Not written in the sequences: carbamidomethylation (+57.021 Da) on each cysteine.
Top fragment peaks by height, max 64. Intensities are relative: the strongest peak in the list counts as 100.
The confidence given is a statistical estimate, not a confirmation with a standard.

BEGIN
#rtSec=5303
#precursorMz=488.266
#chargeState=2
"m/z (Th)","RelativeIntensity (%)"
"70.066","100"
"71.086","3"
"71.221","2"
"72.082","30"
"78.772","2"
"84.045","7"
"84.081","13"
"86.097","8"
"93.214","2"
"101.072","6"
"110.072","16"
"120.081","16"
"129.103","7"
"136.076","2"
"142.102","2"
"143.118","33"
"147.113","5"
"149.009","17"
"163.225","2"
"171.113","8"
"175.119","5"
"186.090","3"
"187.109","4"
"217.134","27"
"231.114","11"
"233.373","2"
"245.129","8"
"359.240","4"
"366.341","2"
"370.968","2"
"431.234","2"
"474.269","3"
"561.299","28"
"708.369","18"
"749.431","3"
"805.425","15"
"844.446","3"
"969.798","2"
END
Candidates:
* AVPFSDALR 99%
Molecular formula: C44H70N12O13 | Theoretical neutral mass: 974.5185 Da | Share of listed intensity explained: 72% | Bond coverage: 6 of 8 | From protein: Uncharacterized protein (LtaPh_0200400, A0A640K8F8) | Location: 965-973 | Species: Leishmania tarentolae | Order taken from the database: A1-V2, A7-L8
Ions assigned: 70.066 (Imm-P), 72.082 (Imm-V), 86.097 (Imm-L/I), 120.081 (Imm-F), 143.118 (a2), 171.113 (b2), 175.119 (y1), 217.134 (PF-CO internal), 245.129 (PF internal), 359.240 (y3), 474.269 (y4), 561.299 (y5), 708.369 (y6), 805.425 (y7)

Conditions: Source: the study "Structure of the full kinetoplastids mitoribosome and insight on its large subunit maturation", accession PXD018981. Organisms in this study: Leishmania tarentolae and Trypanosoma cruzi cruzi. Enzyme used for proteolysis: trypsin. Spectrometer: Q Exactive.